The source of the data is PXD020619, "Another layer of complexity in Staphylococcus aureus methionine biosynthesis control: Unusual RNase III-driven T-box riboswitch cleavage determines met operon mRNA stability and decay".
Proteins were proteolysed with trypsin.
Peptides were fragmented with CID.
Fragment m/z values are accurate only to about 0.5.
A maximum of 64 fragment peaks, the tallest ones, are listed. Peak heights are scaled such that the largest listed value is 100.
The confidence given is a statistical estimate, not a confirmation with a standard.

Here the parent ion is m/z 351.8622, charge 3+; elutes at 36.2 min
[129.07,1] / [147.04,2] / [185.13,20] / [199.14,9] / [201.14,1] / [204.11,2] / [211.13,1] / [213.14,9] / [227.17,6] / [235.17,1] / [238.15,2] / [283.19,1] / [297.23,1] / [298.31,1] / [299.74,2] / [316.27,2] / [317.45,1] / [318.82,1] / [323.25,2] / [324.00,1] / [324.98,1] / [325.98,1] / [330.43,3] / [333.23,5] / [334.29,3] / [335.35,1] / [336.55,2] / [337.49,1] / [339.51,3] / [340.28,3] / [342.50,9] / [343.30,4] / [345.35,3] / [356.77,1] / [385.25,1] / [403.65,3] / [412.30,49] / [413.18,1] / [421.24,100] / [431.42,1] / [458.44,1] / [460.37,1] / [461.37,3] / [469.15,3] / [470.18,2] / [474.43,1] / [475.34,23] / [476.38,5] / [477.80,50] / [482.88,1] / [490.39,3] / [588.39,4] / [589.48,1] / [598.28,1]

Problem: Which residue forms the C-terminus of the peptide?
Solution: R = arginine.

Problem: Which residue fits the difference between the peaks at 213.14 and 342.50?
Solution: Spacing 129.36 -> glutamate (E), residue mass 129.04.

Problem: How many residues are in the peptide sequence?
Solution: It contains 8 residues.

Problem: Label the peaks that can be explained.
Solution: 185.13 = y(1); 213.14 = b(2); 342.50 = b(3); 412.30 = y(6)-H2O++; 421.24 = y(6)++; 461.37 = y(3); 477.80 = y(7)++

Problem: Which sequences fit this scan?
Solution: {"VIENHYIR[+10.0083]": 0.99}

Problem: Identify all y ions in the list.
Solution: y1, y3, y6 and y7.

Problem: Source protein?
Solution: NH(3)-dependent NAD(+) synthetase (nadE, A6QIE0), residues 249 to 256.

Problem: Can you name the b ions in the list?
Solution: b2 and b3.

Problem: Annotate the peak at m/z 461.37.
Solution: m/z 461.37 is y(3): the last 3 residues (YIR), charge 1+.